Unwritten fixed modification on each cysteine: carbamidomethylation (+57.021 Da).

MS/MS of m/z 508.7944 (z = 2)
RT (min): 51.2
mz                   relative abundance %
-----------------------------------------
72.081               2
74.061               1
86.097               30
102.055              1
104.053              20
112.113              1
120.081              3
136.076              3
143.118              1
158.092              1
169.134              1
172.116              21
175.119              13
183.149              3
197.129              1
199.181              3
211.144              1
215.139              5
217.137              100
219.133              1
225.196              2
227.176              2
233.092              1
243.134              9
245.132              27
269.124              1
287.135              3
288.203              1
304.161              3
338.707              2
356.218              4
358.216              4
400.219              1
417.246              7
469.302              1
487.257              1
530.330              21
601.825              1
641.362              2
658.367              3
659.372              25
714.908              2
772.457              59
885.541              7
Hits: {"MILELIER": "99%"}
Intensity explained: 87%; Protein's organism: Synechocystis sp.
Fragment matches:
  86.097 imm L/I
  102.055 imm E
  104.053 imm M
  158.092 y1-NH3
  175.119 y1
  199.181 int IL-CO
  215.139 int LE-CO
  217.137 a2
  227.176 int IL
  243.134 int LE
  245.132 b2
  287.135 y2-NH3
  304.161 y2
  356.218 int ILE
  358.216 b3
  400.219 y3-NH3
  417.246 y3
  469.302 int ILEL
  487.257 b4
  530.330 y4
  641.362 y5-H2O
  659.372 y5
  772.457 y6
  885.541 y7

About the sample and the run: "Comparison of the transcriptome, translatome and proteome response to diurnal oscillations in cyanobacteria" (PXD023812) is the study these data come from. The biological material was derived from Synechocystis sp. PCC 6803 substr. GT-I. The proteins were cleaved with trypsin. Note that the data were acquired on Q Exactive HF with HCD fragmentation.